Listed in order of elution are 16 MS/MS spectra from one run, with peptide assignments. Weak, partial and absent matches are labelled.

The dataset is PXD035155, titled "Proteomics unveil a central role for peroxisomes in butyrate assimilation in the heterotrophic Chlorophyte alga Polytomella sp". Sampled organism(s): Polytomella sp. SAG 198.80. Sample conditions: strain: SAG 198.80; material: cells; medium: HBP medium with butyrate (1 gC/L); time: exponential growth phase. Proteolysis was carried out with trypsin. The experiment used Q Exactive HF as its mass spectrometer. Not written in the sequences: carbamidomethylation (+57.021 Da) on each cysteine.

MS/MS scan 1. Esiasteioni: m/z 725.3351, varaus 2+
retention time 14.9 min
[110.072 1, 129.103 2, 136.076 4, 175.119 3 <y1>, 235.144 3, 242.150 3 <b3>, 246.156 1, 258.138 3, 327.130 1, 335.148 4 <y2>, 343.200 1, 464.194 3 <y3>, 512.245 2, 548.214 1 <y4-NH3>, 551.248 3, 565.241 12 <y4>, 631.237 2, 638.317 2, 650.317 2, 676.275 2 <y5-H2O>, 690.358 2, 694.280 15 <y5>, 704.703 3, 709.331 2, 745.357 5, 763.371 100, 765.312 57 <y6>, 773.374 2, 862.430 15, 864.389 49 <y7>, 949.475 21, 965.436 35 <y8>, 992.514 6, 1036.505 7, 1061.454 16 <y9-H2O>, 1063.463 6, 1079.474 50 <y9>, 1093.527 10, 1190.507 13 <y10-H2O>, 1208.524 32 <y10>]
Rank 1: AGLENTVAETECR
Est. probability: 0.99
Other candidates: none found
Molecular formula: C57H96N18O24S
Calculated mass: 1448.6566 Da

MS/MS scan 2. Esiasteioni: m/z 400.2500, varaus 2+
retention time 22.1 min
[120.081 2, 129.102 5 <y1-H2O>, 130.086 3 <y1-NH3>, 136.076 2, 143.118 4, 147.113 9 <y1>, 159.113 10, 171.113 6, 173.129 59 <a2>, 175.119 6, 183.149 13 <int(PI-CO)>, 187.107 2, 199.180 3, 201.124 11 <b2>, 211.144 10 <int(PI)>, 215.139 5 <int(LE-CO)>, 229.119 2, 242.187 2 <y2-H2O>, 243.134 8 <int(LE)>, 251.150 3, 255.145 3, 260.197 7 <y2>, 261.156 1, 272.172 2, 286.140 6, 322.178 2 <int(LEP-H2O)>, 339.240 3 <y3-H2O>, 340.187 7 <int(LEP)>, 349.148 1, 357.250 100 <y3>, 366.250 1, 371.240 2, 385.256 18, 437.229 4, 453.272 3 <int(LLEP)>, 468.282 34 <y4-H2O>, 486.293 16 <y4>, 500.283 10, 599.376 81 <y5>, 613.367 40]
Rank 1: SLLEPIK
Est. probability: 0.85
Other candidates: something unlisted - 0.15
Molecular formula: C37H66N8O11
Calculated mass: 798.4851 Da

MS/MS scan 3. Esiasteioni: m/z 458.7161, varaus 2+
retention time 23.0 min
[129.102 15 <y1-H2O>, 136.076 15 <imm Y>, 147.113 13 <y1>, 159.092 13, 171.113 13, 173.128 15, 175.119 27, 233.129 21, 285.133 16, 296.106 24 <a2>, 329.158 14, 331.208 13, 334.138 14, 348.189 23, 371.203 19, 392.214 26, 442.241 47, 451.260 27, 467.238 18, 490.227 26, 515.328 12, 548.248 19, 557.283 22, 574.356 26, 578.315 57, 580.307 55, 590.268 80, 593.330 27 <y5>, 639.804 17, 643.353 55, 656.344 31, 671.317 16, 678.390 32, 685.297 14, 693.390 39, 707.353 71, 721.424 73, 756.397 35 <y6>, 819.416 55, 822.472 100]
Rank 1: CYDFALK
Est. probability: 0.70
Other candidates: something unlisted - 0.30

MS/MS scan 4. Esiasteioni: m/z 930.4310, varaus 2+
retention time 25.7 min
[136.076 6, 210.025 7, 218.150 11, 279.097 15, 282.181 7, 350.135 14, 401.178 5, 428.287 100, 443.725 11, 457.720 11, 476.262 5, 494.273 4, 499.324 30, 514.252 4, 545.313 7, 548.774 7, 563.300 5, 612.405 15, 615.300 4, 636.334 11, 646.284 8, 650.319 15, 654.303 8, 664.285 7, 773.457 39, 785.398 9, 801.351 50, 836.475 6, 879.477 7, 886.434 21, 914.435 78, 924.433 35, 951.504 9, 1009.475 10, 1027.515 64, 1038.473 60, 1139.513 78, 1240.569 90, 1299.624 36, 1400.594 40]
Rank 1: unknown

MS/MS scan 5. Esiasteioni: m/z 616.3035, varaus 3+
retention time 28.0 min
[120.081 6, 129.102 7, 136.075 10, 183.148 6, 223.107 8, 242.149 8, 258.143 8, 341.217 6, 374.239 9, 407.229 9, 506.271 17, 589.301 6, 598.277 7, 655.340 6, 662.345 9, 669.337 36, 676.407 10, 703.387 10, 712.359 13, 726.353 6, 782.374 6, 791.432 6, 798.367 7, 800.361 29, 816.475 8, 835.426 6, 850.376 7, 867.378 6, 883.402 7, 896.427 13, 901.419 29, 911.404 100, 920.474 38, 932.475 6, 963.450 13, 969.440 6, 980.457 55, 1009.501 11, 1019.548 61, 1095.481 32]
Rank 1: no confident match

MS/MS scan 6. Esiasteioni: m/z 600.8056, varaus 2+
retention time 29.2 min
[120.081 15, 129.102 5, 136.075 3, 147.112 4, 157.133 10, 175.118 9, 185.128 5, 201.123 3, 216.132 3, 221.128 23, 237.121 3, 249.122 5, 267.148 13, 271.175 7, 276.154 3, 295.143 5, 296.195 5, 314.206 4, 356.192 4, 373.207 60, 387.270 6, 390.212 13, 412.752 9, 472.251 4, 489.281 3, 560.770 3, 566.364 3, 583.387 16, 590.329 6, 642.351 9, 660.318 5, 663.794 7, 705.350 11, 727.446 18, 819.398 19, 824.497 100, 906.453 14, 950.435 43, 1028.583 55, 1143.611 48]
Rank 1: no confident match

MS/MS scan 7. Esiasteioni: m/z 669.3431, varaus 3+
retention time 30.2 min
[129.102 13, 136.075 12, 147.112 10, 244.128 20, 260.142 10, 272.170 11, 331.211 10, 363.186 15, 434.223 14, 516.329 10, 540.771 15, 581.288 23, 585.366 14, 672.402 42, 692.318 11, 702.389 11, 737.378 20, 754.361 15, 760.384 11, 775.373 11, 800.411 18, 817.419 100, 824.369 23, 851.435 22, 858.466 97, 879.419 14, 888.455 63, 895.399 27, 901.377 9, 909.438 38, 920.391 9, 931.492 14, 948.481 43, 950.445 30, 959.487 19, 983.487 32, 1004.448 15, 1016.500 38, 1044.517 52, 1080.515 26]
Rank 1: not identified

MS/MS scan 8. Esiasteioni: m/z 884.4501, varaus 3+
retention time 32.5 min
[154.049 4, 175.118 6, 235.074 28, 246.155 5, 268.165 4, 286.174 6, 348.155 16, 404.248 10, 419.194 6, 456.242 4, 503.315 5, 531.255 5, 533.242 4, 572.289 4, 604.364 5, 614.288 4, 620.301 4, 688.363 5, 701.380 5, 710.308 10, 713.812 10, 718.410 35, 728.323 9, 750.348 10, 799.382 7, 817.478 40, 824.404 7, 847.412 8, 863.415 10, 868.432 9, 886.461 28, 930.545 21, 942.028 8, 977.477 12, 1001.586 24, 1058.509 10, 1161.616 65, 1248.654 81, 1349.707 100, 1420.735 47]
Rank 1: none found
Some peaks fit a peptide that may have been co-isolated: SM[Oxidation]IATSCALVNTVTGVK (2+, m/z 884.45): b2 at 235.07; y4 at 404.25; b4 at 419.19; y5 at 503.32; y6 at 604.36; y7 at 718.41; y8 at 817.48; y12 at 1248.65; y13 at 1349.71

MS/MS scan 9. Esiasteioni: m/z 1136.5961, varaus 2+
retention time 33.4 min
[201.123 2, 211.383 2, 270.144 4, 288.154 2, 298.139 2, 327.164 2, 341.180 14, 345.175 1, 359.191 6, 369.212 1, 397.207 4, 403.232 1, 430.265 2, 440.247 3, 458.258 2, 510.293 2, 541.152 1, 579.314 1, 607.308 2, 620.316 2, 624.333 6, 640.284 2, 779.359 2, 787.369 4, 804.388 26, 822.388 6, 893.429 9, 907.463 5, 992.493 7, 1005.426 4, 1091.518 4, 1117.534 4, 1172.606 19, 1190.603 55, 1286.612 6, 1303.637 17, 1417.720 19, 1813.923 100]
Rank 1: unassigned

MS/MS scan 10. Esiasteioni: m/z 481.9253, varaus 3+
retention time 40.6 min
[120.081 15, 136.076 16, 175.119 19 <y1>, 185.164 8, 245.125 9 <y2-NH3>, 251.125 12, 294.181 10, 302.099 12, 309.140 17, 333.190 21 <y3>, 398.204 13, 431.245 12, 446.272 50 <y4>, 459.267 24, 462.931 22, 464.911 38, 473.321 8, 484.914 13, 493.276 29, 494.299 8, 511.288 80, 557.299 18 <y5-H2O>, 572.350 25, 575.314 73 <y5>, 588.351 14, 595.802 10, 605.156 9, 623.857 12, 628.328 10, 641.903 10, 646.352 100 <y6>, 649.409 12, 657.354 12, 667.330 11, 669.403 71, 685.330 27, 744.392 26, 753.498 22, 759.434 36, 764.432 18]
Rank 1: QIRDREAELASR
Est. probability: 0.90
Other candidates: none found
Molecular formula: C58H102N22O21
Calculated mass: 1442.7590 Da

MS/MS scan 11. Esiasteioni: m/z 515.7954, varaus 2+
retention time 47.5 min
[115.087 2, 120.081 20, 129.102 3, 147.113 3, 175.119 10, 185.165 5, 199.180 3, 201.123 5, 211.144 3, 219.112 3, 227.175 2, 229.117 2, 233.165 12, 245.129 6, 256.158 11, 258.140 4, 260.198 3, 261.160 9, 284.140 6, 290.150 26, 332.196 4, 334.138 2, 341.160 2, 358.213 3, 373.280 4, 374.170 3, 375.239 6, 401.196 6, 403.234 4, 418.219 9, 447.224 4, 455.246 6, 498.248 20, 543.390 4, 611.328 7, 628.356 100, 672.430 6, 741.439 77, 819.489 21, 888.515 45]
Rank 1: not identified

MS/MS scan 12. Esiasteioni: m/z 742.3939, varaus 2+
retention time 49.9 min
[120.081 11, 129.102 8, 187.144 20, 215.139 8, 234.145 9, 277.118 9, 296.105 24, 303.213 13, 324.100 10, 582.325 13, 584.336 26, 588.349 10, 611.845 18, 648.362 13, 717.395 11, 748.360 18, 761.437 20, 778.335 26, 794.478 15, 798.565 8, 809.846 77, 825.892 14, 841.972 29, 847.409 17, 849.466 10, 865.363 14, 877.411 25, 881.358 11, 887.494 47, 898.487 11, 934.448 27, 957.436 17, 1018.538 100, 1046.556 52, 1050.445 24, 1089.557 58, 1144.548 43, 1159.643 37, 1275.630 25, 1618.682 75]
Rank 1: unassigned

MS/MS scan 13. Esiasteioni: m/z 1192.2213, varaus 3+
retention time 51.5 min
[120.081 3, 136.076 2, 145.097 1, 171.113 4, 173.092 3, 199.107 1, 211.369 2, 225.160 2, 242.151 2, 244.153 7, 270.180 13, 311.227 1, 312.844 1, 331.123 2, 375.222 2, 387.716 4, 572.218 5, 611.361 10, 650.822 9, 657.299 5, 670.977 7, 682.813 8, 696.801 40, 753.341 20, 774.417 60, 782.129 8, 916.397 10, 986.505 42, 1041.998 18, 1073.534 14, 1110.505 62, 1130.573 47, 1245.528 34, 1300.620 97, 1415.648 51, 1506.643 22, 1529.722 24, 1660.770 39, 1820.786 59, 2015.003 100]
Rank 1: unidentified

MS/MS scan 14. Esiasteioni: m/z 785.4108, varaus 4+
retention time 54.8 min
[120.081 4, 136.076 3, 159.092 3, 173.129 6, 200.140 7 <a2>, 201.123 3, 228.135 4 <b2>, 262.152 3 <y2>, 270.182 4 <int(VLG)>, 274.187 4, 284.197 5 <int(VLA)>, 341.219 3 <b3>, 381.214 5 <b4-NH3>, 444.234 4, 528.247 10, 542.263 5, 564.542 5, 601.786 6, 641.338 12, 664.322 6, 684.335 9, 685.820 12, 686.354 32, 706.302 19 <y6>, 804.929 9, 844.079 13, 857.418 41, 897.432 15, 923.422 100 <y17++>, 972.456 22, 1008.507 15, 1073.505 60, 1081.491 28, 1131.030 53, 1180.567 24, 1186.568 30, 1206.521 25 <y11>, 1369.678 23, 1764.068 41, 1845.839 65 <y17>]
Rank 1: QVLGVLAVVVDSLPKGEVEGEEGKGEEESR
Est. probability: 0.60
Other candidates: something unlisted - 0.40

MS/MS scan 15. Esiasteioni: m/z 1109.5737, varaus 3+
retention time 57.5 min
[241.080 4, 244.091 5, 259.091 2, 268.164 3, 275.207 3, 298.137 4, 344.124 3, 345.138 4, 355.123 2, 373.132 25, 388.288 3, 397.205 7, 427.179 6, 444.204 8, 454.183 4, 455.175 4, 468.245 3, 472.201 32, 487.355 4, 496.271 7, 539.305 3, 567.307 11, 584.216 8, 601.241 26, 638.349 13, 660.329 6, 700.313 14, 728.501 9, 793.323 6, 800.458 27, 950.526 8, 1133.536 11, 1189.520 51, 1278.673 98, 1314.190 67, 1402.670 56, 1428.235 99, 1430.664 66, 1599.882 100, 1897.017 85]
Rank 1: no reliable match

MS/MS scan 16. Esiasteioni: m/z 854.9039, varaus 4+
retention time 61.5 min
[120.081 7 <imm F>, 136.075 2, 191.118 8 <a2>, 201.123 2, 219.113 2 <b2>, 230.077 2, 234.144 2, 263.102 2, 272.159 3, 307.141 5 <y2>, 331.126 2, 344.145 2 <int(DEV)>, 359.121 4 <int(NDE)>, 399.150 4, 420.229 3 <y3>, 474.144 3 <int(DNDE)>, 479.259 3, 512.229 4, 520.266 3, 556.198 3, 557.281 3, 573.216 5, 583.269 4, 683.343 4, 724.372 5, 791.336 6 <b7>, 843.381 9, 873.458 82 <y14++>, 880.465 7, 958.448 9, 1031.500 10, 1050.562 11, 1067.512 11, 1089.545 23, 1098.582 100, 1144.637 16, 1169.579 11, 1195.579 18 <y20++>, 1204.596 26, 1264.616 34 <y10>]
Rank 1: AFDNDEVVHVDDSIDPIRDLETIQMELCK
Est. probability: 0.90
Other candidates: none found
Molecular formula: C145H230N38O53S2
Calculated mass: 3415.5912 Da